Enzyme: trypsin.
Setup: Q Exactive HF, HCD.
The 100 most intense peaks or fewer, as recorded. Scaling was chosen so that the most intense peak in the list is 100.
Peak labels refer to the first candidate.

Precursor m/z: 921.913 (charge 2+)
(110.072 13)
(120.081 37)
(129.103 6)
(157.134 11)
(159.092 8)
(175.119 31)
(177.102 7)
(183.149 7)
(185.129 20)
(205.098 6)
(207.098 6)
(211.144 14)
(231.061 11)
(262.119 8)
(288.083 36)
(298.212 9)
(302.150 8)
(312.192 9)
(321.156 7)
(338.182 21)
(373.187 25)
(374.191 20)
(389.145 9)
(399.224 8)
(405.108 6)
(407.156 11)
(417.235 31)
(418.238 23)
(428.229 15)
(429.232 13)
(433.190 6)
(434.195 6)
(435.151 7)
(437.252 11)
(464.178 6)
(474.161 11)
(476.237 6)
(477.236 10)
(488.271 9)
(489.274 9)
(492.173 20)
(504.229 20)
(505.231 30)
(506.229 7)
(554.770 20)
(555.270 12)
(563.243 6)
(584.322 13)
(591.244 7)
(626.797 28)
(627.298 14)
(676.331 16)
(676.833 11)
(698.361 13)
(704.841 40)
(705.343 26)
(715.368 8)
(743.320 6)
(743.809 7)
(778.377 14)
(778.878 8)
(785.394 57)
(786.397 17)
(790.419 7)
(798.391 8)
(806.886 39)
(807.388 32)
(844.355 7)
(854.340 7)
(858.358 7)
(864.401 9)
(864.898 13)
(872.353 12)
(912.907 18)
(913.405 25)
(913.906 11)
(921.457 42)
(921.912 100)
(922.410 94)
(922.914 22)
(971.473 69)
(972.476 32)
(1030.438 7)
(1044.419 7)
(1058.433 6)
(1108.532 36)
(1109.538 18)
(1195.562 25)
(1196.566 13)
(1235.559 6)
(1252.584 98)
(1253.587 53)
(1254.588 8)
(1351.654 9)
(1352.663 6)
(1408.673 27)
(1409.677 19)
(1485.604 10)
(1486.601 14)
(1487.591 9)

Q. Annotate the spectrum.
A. 175.119: y1, 338.182: y2, 437.252: y3, 584.322: y4, 698.361: y5, 785.394: y6, 971.473: y7, 1108.532: y8, 554.770: y8 2+, 1195.562: y9, 1252.584: y10, 626.797: y10 2+, 1351.654: y11, 676.331: y11 2+, 1408.673: y12, 704.841: y12 2+, 778.377: y13 2+, 806.886: y14 2+, 864.401: y15 2+, 231.061: b2, 288.083: b3, 435.151: b4, 492.173: b5, 591.244: b6, 872.353: b9, 1058.433: b10, 321.156: y2-NH3, 1235.559: y10-NH3, 474.161: b5-H2O, 854.340: b9-H2O, 407.156: a4, 464.178: a5, 563.243: a6, 844.355: a9, 1030.438: a10, 912.907: precursor-H2O 2+, 913.405: precursor-NH3 2+, 921.912: precursor 2+, 177.102: int(GF-CO), 205.098: int(GF), 262.119: int(NF), 110.072: immonium H, 120.081: immonium F, 159.092: immonium W, 555.270: y8 2+ isotope, 627.298: y10 2+ isotope, 676.833: y11 2+ isotope, 705.343: y12 2+ isotope, 778.878: y13 2+ isotope, 786.397: y6 isotope, 807.388: y14 2+ isotope, 864.898: y15 2+ isotope, 913.906: precursor-NH3 2+ isotope, 922.410: precursor 2+ isotope, 922.914: precursor 2+ 2nd isotope, 972.476: y7 isotope, 1109.538: y8 isotope, 1196.566: y9 isotope, 1253.587: y10 isotope, 1254.588: y10 2nd isotope, 1352.663: y11 isotope, 1409.677: y12 isotope

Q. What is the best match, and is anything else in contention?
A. {"DDGFGVGSHWSNFVYR": "very strong"}